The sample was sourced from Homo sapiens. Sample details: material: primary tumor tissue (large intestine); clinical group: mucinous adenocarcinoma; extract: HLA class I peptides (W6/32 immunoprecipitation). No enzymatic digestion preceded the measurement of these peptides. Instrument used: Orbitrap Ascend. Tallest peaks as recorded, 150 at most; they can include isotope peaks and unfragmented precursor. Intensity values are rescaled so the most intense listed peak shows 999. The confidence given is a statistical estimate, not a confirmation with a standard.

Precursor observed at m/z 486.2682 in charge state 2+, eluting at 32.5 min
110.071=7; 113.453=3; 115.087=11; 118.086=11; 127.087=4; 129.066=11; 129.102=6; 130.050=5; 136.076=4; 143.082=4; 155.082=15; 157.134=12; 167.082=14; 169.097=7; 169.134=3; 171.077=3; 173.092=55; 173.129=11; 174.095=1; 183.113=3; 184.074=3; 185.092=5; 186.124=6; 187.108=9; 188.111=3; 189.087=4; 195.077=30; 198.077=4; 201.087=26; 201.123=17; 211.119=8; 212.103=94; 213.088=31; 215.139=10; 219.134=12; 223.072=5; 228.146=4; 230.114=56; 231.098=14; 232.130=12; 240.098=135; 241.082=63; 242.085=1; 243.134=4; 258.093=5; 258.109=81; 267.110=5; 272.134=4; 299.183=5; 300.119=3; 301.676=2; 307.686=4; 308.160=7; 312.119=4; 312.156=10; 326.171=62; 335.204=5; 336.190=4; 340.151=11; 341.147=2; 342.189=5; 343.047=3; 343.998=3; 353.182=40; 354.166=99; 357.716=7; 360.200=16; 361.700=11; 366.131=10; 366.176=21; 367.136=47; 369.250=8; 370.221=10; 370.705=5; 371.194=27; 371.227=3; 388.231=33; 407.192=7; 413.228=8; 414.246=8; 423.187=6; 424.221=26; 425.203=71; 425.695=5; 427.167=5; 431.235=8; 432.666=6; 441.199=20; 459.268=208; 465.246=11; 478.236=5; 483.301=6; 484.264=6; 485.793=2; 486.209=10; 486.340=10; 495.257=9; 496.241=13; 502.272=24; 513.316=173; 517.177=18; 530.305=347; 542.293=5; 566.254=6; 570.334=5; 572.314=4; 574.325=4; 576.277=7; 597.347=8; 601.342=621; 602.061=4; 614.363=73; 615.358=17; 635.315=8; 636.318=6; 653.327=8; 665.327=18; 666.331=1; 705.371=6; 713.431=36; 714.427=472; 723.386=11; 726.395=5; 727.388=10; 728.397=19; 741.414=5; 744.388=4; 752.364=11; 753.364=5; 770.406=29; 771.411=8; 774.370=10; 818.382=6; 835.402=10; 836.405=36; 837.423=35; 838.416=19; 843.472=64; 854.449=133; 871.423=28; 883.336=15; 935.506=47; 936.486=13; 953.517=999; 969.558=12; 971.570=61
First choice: QEIAAARNV
Conf.: 99%
Lower-ranked matches: none found
Molecular formula: C40H70N14O14
Theoretical neutral mass: 970.5196 Da
Precursor error: +2.3 ppm
Explained intensity: 51%
Taxon: Homo sapiens
Neutral mass: 970.522 Da
Residues the ladder does not order: none
Fragment assignments:
- 118.086: y1
- 232.130: y2
- 388.231: y3
- 459.268: y4
- 530.305: y5
- 601.342: y6
- 714.427: y7
- 357.716: y7^2
- 843.472: y8
- 258.109: b2
- 371.194: b3
- 370.705: b7^2
- 854.449: b8
- 370.221: y3-H2O
- 413.228: y8-H2O^2
- 240.098: b2-H2O
- 241.082: b2-NH3
- 353.182: b3-H2O
- 354.166: b3-NH3
- 424.221: b4-H2O
- 425.203: b4-NH3
- 495.257: b5-H2O
- 496.241: b5-NH3
- 723.386: b7-NH3
- 361.700: b7-H2O^2
- 837.423: b8-NH3
- 230.114: a2
- 115.087: internal AA-CO
- 143.082: internal AA
- 215.139: internal EI-CO
- 228.146: internal AR
- 243.134: internal EI
- 299.183: internal AAR
- 342.189: internal ARN
- 242.085: b2-NH3 iso1
- 371.227: y3-H2O iso1
Likely co-fragmented peptide: AEVEHVSTV, charge 2, m/z 485.75; its peaks: b2 201.087, y2 219.134, y5 542.293, b5 566.254, b6 665.327, y7 770.406